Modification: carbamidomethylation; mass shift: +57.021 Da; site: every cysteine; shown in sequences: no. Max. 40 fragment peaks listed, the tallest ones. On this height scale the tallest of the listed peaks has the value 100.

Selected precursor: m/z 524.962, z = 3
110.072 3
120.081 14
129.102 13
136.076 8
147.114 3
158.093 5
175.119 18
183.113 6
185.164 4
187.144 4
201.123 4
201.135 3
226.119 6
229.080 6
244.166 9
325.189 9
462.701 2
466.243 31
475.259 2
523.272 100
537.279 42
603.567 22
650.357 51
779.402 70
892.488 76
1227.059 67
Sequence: (pyro)-QVAGTLKLELAQYR [90%]
Mods: cyclisation to pyroglutamate on the N-terminus
Monoisotopic mass: 1571.8671 Da
Share of listed intensity explained: 53%
Bond coverage: 6 of 13
Observed mass: 1571.864 Da
Order taken from the database: Q1-K7, Q12-Y13
What each peak is:
110.072 3 ?
120.081 14 ?
129.102 13 ?
136.076 8 Y immonium
147.114 3 ?
158.093 5 y1-NH3
175.119 18 y1
183.113 6 a2
185.164 4 ?
187.144 4 ?
201.123 4 ?
201.135 3 ?
226.119 6 ?
229.080 6 ?
244.166 9 ?
325.189 9 ?
462.701 2 ?
466.243 31 y3
475.259 2 ?
523.272 100 ?
537.279 42 y4
603.567 22 ?
650.357 51 y5
779.402 70 y6
892.488 76 y7
1227.059 67 ?

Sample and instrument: The sample is from Chlamydomonas reinhardtii. Sample conditions: material: cells, membrane-enriched pellet; treatment: control (UV-B blocked); time: 16 h; medium: High Salt Medium. The proteins had been digested by trypsin. These spectra were measured on Q Exactive HF.